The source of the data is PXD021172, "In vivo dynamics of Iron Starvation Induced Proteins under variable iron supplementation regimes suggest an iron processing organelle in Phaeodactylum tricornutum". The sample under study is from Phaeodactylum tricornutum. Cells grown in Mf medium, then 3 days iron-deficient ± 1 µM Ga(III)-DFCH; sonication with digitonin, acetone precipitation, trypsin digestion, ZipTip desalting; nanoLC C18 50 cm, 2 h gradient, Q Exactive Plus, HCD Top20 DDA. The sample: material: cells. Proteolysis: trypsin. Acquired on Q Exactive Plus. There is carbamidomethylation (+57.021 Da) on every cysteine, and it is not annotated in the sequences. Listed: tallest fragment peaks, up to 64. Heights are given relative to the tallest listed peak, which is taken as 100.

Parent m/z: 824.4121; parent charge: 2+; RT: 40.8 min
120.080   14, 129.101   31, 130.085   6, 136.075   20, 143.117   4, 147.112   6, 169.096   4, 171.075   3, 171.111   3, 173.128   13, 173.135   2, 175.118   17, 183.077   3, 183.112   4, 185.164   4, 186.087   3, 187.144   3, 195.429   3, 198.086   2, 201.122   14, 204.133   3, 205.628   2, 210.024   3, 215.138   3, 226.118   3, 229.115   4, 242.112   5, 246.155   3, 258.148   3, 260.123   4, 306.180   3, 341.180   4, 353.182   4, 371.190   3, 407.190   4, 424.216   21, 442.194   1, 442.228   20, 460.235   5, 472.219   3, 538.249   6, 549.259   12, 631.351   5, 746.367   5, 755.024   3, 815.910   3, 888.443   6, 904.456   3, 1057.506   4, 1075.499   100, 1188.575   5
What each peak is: 175.12 is y1 +R, 246.16 is y2 +A, 549.26 is y5 +SSE, 1075.50 is y11, 538.25 is y11(2+), 1188.58 is y12 +L, 201.12 is b2 +SI, 460.24 is b5 +TSA, 183.11 is b2-H2O, 371.19 is b4-H2O, 442.23 is b5-H2O, 173.13 is a2, 143.12 is int(AV-CO), 171.11 is int(AV), 187.14 is int(IT-CO), 215.14 is int(IT), 226.12 is int(PGA), 242.11 is int(TSA-H2O), 260.12 is int(TSA)
Candidate: SITSALPGAVSDSSEAR - 90%
PTMs: none
Elemental formula: C67H114N20O28
Precursor error: -0.9 ppm
Matched intensity: 55%
Species: Phaeodactylum tricornutum